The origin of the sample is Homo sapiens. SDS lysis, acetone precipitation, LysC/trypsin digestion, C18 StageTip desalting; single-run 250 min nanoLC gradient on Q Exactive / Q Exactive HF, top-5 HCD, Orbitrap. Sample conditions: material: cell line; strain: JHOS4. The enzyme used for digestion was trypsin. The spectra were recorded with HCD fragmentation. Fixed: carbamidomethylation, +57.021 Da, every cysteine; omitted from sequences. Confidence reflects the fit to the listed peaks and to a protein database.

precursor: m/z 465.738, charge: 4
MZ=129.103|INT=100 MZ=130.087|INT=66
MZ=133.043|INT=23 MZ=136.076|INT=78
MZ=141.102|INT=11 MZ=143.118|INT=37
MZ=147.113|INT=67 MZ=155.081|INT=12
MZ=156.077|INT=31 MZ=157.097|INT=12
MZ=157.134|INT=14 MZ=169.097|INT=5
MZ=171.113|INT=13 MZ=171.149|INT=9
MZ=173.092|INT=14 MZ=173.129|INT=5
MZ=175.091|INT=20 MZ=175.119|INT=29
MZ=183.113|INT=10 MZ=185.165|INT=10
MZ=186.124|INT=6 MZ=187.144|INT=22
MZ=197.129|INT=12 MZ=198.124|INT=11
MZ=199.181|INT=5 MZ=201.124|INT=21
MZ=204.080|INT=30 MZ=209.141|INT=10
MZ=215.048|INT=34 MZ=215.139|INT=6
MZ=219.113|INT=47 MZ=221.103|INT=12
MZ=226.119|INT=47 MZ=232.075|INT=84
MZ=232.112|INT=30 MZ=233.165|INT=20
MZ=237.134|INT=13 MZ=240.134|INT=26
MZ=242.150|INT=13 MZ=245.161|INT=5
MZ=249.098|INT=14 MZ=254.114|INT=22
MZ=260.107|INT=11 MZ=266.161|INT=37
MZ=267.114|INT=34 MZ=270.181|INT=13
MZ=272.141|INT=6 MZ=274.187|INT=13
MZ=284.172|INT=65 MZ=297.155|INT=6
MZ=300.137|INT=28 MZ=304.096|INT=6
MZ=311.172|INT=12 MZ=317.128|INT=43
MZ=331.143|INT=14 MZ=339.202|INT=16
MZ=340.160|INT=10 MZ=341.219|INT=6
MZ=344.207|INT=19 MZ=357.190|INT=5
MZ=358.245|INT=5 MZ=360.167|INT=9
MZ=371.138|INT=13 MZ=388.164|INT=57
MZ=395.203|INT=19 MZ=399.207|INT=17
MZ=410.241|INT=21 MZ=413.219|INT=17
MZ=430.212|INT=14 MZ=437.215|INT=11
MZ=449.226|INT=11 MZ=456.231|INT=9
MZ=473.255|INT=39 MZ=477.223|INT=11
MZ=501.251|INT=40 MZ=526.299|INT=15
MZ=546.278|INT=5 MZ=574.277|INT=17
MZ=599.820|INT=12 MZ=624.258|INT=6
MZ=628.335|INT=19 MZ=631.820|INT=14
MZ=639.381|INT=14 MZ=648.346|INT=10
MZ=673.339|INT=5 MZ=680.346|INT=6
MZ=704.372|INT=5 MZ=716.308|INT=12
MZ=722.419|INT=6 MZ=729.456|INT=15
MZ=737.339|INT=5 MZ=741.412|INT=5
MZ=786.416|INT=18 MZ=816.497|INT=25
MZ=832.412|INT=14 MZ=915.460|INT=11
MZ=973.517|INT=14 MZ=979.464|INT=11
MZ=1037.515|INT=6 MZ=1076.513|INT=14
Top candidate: ACVGLPPQNHM[+15.9949]LLEHK (0.99)
Modified residues: oxidation on M11; Molecular formula: C80H130N24O23S2; Monoisotopic mass: 1858.9182 Da; Explained intensity: 46%; Cleavages seen: 12 of 15; From protein: Inositol-3-phosphate synthase 1 (ISYNA1, Q9NPH2); Residues: 492-507; Organism: Homo sapiens; Neutral mass: 1858.923 Da; Order taken from the database: A1-C2, P7-Q8, N9-H10
Fragment ions: y1 at 147.113 | y2 at 284.172 | y3 at 413.219 | y4 at 526.299 | y5 at 639.381 | y6 at 786.416 | y8 at 1037.515 | y10^2+ at 631.820 | y11^2+ at 680.346 | b2 at 232.075 | b3 at 331.143 | b4 at 388.164 | b5 at 501.251 | y1-H2O at 129.103 | y1-NH3 at 130.087 | y2-H2O at 266.161 | y3-H2O at 395.203 | y6-CH4SO at 722.419 | y8-CH4SO at 973.517 | y10-CH4SO^2+ at 599.820 | y11-CH4SO^2+ at 648.346 | a2 at 204.080 | a5 at 473.255 | int. VGL at 270.181 | int. CVG at 317.128 | int. PQN at 340.160 | int. CVGL at 430.212 | int. PPQN at 437.215 | int. PQNH at 477.223 | int. PPQNH at 574.277 | int. PQNHM[+15.9949] at 624.258 | int. PQNHM[+15.9949]L at 737.339 | imm(C(cam)) at 133.043